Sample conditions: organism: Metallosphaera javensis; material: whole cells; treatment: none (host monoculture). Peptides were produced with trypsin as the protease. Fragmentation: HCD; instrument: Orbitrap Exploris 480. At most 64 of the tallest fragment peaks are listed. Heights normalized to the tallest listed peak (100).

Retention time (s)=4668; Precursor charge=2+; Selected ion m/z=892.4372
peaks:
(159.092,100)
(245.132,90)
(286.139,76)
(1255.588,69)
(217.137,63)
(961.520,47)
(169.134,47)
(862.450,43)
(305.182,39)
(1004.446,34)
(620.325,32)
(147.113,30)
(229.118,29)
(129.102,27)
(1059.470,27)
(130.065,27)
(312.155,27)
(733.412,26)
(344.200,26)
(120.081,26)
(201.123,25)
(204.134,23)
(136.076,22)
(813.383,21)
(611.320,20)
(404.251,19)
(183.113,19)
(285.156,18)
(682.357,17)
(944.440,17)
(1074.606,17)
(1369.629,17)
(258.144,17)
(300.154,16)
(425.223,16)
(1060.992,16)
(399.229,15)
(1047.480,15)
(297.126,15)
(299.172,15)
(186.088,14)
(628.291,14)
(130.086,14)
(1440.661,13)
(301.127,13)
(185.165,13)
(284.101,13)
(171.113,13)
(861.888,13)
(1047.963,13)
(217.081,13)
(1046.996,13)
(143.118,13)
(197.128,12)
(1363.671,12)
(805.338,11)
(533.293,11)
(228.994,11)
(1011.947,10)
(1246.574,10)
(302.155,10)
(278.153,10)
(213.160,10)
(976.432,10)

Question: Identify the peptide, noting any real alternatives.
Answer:
#1 LMVANPVDMMASVFMK (confident)

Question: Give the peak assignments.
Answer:
* 147.113 = y1
* 278.153 = y2
* 425.223 = y3
* 611.320 = y5
* 682.357 = y6
* 944.440 = y8
* 1059.470 = y9
* 1255.588 = y11
* 628.291 = y11^2
* 1369.629 = y12
* 1440.661 = y13
* 245.132 = b2
* 344.200 = b3
* 129.102 = y1-H2O
* 130.086 = y1-NH3
* 217.137 = a2
* 258.144 = internal ASV
* 285.156 = internal VAN
* 302.155 = internal MVA
* 312.155 = internal PVD
* 120.081 = imm. F

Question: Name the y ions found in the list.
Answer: y1, y2, y3, y5, y6, y8, y9, y11, y12 and y13.

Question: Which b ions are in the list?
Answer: b2 and b3.

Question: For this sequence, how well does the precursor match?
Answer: The calculated m/z comes out at 892.4343, for an error of +3.2 ppm.